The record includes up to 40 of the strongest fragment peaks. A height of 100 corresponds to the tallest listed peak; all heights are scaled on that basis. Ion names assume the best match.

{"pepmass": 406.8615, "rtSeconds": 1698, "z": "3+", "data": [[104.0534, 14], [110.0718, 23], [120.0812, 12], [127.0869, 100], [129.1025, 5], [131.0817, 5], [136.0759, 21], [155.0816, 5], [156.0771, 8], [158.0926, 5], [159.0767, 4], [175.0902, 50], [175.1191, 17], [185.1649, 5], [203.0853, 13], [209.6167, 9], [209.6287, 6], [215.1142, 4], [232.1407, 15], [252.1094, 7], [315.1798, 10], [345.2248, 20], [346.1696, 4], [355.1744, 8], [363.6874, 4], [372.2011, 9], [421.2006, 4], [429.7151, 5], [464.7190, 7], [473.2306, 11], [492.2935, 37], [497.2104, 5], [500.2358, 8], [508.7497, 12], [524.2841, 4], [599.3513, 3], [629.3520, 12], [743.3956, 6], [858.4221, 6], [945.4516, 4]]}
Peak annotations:
ion	m/z
immonium M	104.0534
immonium H	110.0718
immonium F	120.0812
int AS-CO	131.0817
y1-NH3	158.0926
int AS	159.0767
a2	175.0902
y1	175.1191
b2	203.0853
y2-NH3	215.1142
y2	232.1407
int NH	252.1094
y5^2+	315.1798
y3	345.2248
y6-NH3^2+	363.6874
y6^2+	372.2011
y7-NH3^2+	421.2006
y7^2+	429.7151
y8-NH3^2+	464.7190
y8^2+	473.2306
y4	492.2935
y9-NH3^2+	500.2358
y9^2+	508.7497
y5	629.3520
y6	743.3956
y7	858.4221
y8	945.4516
Potential peptides:
* AMASDNHFLGR: 0.99
Modified residues: none
Elemental formula: C51H79N17O16S
Calculated monoisotopic mass: 1217.5611 Da
Share of listed intensity explained: 64%
Observed mass: 1217.563 Da

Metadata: The sample was obtained from Macrostomum lignano. Recorded for this sample: strain: DV1; material: tail tissue; extract: deglycosylated. Proteolytic enzyme: trypsin. Spectra from Q Exactive, fragmentation method HCD.